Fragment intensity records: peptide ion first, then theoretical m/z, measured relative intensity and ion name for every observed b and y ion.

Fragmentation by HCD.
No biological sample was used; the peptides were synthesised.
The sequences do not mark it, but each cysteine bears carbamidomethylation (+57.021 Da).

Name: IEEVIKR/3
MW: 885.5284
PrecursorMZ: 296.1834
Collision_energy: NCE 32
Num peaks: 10
175.119 100 y1
208.653 6 y3++
243.134 5 b2
258.187 7 y4++
303.214 84 y2
322.708 2 y5++
372.177 2 b3
416.298 99 y3
515.366 65 y4
644.409 17 y5

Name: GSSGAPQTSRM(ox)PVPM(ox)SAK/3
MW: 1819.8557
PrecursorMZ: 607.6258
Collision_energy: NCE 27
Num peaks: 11
145.061 5 b2
360.151 5 b5
549.270 5 y5
568.284 2 y10++
618.807 4 y11++
682.837 3 y12++
731.363 100 y13++
745.391 1 y7
766.882 6 y14++
795.392 17 y15++
838.908 16 y16++

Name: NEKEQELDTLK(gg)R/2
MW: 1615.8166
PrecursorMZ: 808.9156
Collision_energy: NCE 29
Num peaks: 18
175.119 27 y1
244.093 29 b2
372.188 11 b3
417.257 10 y2
501.230 41 b4
530.341 15 y3
629.289 18 b5
631.389 52 y4
687.373 100 y10++
746.416 28 y5
751.894 40 y11++
758.332 13 b6
859.500 46 y6
986.443 11 b8
988.542 56 y7
1116.601 67 y8
1245.643 85 y9
1373.738 22 y10

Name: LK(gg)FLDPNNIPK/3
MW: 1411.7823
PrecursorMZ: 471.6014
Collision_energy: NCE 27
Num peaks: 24
147.113 7 y1
244.166 53 y2
308.694 1 b4++
341.698 100 y6++
356.229 18 b2
357.250 7 y3
366.208 9 b5++
399.211 4 y7++
414.734 1 b6++
471.293 18 y4
503.298 28 b3
528.777 4 b8++
529.287 3 y9++
585.336 22 y5
616.382 18 b4
650.356 3 y10++
682.388 71 y6
731.409 39 b5
797.415 10 y7
828.461 2 b6
910.499 2 y8
942.504 3 b7
1056.547 4 b8
1057.568 3 y9

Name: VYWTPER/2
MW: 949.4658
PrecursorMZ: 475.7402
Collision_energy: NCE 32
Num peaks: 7
175.119 38 y1
263.139 10 b2
304.162 8 y2
401.214 27 y3
502.262 30 y4
688.341 100 y5
851.405 20 y6

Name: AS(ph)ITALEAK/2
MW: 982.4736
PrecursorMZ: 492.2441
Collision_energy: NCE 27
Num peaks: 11
147.113 5 y1
218.150 25 y2
239.043 7 b2
316.684 6 y6++
347.193 7 y3
373.226 1 y7++
460.277 16 y4
531.314 35 y5
632.361 100 y6
745.445 14 y7
912.444 2 y8

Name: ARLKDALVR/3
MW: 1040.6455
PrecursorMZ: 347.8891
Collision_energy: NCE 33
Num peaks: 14
175.119 100 y1
194.139 3 y3++
228.146 59 b2
274.187 85 y2
292.679 26 b5++
328.198 6 b6++
341.230 13 b3
387.271 70 y3
458.309 71 y4
469.325 27 b4
485.811 2 y8++
573.336 39 y5
584.352 27 b5
655.389 5 b6

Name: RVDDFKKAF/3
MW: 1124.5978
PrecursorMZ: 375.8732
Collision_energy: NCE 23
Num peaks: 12
166.086 8 y1
247.160 1 y4++
320.694 100 y5++
365.218 4 y3
371.204 10 b3
378.208 10 y6++
445.248 5 b7++
480.767 11 b8++
486.231 74 b4
493.313 11 y4
633.299 2 b5
761.394 3 b6

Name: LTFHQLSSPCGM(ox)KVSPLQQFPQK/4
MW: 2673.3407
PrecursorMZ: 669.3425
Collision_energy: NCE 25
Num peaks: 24
147.113 9 y1
215.139 4 b2
372.224 22 y3
457.740 4 b8++
493.277 13 y8++
519.293 17 y4
563.941 4 b15+++
587.632 100 y15+++
596.292 9 b16+++
616.643 9 y16+++
627.325 9 b5
647.351 30 y5
740.409 13 b6
752.403 17 y13++
775.410 30 y6
827.441 13 b7
832.418 17 y14++
845.408 17 b15++
854.426 9 y22+++
880.945 43 y15++
914.473 22 b8
924.461 4 y16++
950.476 13 b17++
985.547 9 y8

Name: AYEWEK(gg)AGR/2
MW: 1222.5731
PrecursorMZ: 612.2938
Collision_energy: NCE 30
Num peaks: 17
175.119 7 y1
232.140 17 y2
235.108 56 b2
303.178 25 y3
364.150 22 b3
430.722 18 y6++
495.244 6 y7++
545.315 40 y4
550.230 4 b4
576.775 10 y8++
674.358 66 y5
679.272 4 b5
860.437 100 y6
921.410 2 b6
989.480 88 y7
992.447 2 b7
1152.543 2 y8

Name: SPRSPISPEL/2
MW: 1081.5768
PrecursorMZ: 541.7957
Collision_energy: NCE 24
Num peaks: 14
132.102 6 y1
185.092 2 b2
261.145 2 y2
341.193 3 b3
358.197 74 y3
363.201 2 b7++
411.727 18 b8++
428.225 2 b4
445.229 20 y4
476.248 32 b9++
638.362 36 b6
655.366 1 y6
725.394 100 b7
951.489 16 b9

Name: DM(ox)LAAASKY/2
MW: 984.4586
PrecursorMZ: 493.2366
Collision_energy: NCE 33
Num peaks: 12
182.081 13 y1
263.070 100 b2
310.176 25 y2
376.154 27 b3
397.208 23 y3
447.191 8 b4
468.245 17 y4
518.228 3 b5
539.282 28 y5
589.265 1 b6
610.320 36 y6
723.404 28 y7

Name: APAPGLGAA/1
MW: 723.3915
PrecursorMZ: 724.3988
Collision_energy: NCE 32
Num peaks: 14
161.092 1 y2
169.097 7 b2
218.114 2 y3
240.134 4 b3
331.198 5 y4
337.187 2 b4
388.219 3 y5
394.208 4 b5
485.272 100 y6
507.293 10 b6
556.309 10 y7
564.314 7 b7
635.351 7 b8
653.362 6 y8